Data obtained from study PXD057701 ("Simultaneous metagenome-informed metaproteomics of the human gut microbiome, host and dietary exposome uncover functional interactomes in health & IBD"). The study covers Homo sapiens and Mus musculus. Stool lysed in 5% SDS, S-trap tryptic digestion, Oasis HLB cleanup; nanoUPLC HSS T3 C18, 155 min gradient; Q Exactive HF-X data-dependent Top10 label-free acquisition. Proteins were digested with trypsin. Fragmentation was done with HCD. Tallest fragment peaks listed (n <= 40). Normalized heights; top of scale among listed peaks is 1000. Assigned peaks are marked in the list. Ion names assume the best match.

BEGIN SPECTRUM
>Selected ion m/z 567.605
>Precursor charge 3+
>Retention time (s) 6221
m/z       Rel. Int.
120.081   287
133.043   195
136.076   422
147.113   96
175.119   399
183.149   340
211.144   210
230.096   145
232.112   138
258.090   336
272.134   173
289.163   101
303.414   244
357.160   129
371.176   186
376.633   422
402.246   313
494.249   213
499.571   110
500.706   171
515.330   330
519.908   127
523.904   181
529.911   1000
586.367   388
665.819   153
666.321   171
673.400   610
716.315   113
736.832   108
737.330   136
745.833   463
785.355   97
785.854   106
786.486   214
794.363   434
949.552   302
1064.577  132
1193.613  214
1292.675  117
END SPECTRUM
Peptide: not identified
Precursor neutral mass: 1699.793 Da